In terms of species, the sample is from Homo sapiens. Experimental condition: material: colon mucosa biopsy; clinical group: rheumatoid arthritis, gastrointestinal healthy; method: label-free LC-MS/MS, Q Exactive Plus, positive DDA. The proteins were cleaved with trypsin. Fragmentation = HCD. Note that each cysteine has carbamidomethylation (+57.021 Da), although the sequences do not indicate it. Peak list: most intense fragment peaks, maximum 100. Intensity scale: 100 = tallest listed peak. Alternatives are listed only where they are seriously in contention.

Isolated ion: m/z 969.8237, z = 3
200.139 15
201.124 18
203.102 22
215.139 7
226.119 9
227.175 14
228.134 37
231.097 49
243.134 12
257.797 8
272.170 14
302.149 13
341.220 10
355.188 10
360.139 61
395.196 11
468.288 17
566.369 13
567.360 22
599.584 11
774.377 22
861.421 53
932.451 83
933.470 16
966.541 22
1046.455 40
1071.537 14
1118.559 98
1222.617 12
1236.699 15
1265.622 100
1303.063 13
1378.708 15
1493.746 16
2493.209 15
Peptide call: TEEVKQDKDDIINIFSVASGHLYER isolated at M+1
Conf.: very likely, 85%
Other possibilities: TEEVKQDKDDIIN(+0.98)IFSVASGHLYER, long shot, 5%
Mods: none
Formula: C127H200N34O44
Calculated monoisotopic mass: 2905.4458 Da
Explained intensity: 64%
Bond coverage: 8 of 24
Protein match: UDP-glucose:glycoprotein glucosyltransferase 1 (UGGT1, Q9NYU2)
Protein positions: 1245-1269
Precursor neutral mass: 2906.449 Da (M+1 peak)
Order not fixed by the main ion series: T1-E2, V4-N13, S16-V17, G20-R25
Assigned peaks, taking the likeliest candidate: {"y6": 774.377, "y7": 861.421, "y8": 932.451, "y10": 1118.559, "y11": 1265.622, "y12": 1378.708, "b2": 231.097, "b3": 360.139, "a2": 203.102, "internal IN-CO": 200.139, "internal II": 227.175, "internal IN": 228.134, "internal IIN": 341.220}